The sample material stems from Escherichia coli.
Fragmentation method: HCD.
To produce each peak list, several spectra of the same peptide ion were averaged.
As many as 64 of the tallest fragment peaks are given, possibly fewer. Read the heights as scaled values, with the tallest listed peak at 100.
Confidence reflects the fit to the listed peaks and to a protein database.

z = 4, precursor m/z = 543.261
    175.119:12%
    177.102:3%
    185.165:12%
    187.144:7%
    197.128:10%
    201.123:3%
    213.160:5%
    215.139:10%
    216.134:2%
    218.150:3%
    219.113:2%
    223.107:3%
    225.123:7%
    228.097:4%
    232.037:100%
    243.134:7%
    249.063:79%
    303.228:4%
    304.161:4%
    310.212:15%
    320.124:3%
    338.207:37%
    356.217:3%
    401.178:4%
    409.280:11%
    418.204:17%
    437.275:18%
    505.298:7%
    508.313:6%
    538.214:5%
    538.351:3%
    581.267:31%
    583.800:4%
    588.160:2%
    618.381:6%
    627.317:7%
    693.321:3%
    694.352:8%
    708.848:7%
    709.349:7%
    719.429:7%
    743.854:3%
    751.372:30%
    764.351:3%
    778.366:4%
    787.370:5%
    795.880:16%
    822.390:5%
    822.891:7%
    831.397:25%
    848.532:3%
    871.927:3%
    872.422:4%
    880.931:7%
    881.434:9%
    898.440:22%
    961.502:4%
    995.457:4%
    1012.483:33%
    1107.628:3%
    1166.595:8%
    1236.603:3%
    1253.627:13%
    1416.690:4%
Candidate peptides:
* ELIVASSY[Phospho]SKNFGLYNER - 0.40
* ELIVAS[Phospho]SYSKNFGLYNER - 0.30
* ELIVASS[Phospho]YSKNFGLYNER - 0.20
* ELIVASSYS[Phospho]KNFGLYNER - 0.10
Positional isomers that this scan does not fully resolve.
Fragment ions for the leading candidate:
ion	m/z
b3-H2O	338.21
y8	1012.48
y4	581.27
y6	751.37
y7	898.44
b4-H2O	437.28
y3	418.20
y1	175.12
a2	215.14
y5	694.35
b2-H2O	225.12
b2	243.13
b5-H2O	508.31
y3-NH3	401.18
y8-NH3	995.46
y2	304.16
b3	356.22